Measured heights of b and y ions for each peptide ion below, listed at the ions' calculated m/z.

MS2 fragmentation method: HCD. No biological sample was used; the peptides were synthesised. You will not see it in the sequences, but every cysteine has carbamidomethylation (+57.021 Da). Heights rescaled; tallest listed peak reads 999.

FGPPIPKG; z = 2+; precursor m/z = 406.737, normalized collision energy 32
204.134 100 y2
205.097 110 b2
256.166 80 y5++
301.187 999 y3
302.150 20 b3
304.692 450 y6++
399.203 20 b4
414.271 40 y4
511.324 340 y5
608.377 260 y6
665.398 110 y7

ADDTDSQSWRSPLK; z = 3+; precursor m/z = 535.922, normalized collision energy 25
147.113 30 y1
187.071 190 b2
302.098 70 b3
403.146 20 b4
437.251 20 y7++
444.282 10 y4
501.280 10 y8++
544.796 150 y9++
602.309 290 y10++
652.833 300 y11++
710.347 999 y12++
767.860 430 y13++
873.494 20 y7

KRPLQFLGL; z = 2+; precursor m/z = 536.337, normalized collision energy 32
132.102 320 y1
189.123 719 y2
285.203 280 b2
302.207 160 y3
312.203 200 b5++
385.737 599 b6++
442.279 480 b7++
470.790 240 b8++
495.340 160 b4
623.399 759 b5
770.467 999 b6
787.471 80 y7
883.551 559 b7
940.573 280 b8
943.572 40 y8

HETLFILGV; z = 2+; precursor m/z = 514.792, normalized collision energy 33
118.086 220 y1
175.108 569 y2
267.109 180 b2
288.192 140 y3
314.658 10 b5++
368.156 100 b3
456.253 10 b8++
481.241 230 b4
628.309 999 b5
741.393 789 b6
854.477 60 b7
911.499 40 b8

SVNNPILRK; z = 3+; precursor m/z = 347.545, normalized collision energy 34
147.113 180 y1
187.108 150 b2
301.151 50 b3
303.214 70 y2
313.721 210 y5++
370.742 20 y6++
415.194 60 b4
416.298 589 y3
427.764 20 y7++
512.246 10 b5
529.382 260 y4
626.435 999 y5
740.478 80 y6
854.521 20 y7

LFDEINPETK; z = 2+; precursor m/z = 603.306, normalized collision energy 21
147.113 30 y1
248.160 50 y2
261.160 529 b2
376.187 140 b3
473.230 30 y8++
474.256 220 y4
505.229 150 b4
546.764 130 y9++
588.299 300 y5
618.313 100 b5
701.383 200 y6
732.356 90 b6
830.425 130 y7
945.452 999 y8
958.452 20 b8
1059.499 20 b9
1092.521 110 y9